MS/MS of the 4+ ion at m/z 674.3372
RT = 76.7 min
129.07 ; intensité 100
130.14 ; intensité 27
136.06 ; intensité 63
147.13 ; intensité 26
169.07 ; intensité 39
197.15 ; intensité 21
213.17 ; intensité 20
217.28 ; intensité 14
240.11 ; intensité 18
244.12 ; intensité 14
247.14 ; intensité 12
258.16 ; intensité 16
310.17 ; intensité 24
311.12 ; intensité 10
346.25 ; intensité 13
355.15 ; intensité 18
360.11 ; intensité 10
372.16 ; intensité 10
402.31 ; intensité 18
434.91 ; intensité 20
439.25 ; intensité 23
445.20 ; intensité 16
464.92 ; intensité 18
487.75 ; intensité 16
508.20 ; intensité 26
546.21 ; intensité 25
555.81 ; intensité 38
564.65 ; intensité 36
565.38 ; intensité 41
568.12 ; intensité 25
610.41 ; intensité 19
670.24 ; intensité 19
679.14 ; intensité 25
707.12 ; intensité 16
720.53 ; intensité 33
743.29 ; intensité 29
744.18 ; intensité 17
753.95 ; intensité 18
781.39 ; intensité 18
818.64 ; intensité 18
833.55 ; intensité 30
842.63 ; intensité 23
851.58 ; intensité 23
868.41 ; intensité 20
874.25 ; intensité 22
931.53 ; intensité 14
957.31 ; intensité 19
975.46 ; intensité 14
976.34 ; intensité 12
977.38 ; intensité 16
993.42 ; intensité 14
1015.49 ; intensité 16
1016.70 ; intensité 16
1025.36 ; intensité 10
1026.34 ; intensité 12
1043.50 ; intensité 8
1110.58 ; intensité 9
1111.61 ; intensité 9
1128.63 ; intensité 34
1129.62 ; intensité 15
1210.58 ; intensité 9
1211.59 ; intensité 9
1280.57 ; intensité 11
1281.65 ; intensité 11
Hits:
* EQYKPDMTPVLEC[Dioxidation]IFSHAQVAKK | 0.80
Observed mass: 2693.320 Da
Annotation:
  129.07 y(1)-H2O+
  136.06 imm. Y
  147.13 y(1)+
  240.11 b(2)-H2O+
  258.16 b(2)+ or y(2)-NH3+
  346.25 y(3)+
  434.91 y(8)++
  445.20 y(4)+
  564.65 y(10)++
  568.12 y(15)+++
  743.29 b(6)-H2O+
  744.18 b(6)-H2O+ 13C
  781.39 y(7)+
  851.58 y(15)++
  868.41 y(8)+
  957.31 b(16)++
  975.46 b(8)-H2O+
  993.42 b(8)+
  1015.49 y(9)+
  1025.36 y(18)++
  1026.34 b(17)++
  1110.58 y(10)-H2O+
  1111.61 y(10)-NH3+
  1128.63 y(10)+
  1129.62 y(10)+ 13C

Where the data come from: Organism of origin: Xenopus laevis. Sample conditions: material: egg extract; extract: biotinylated H3.3 N-terminal tail peptide pull-down, streptavidin beads. The digesting enzyme was trypsin. Mass spectrometer: Orbitrap Fusion. Fragmentation method: HCD. Low-resolution MS/MS; allow 0.5 m/z on fragment masses.